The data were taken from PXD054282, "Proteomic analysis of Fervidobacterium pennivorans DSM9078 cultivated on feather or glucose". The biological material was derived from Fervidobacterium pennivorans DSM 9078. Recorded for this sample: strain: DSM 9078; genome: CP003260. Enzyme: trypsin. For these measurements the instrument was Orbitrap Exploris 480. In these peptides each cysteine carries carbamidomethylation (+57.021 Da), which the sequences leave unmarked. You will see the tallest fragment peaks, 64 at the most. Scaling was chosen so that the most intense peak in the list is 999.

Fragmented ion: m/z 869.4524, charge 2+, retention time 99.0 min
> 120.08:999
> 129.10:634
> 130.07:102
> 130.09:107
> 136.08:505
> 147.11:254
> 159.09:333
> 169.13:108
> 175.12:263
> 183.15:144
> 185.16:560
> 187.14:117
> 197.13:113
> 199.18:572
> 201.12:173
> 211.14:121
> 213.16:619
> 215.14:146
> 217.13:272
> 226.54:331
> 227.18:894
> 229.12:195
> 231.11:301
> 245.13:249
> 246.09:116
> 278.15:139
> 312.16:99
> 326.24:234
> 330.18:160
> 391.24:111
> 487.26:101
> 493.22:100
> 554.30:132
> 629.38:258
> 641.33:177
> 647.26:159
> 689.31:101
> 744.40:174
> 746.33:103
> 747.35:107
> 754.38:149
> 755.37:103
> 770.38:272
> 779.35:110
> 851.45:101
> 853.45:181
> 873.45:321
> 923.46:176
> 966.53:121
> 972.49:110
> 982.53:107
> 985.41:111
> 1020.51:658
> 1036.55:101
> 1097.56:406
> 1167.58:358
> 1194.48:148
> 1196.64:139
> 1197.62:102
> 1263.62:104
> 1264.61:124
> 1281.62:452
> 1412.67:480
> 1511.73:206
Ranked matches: {"ILVMNFFEDNNLLR": 0.99}
Modified residues: none; Chemical formula: C79H124N20O22S; Cleavages seen: 9 of 13; Organism: Fervidobacterium pennivorans; Precursor neutral mass: 1736.890 Da; Order not shown by the fragments: N10-L13
Identified fragments:
120.08	imm F
227.18	b2
1020.51	y8
213.16	int LV
199.18	a2
185.16	int LV-CO
1412.67	y11
1281.62	y10
1167.58	y9
873.45	y7
231.11	int VM
175.12	y1
629.38	y5
326.24	b3
1511.73	y12
744.40	y6
554.30	b5-NH3
1264.61	y10-NH3
246.09	int MN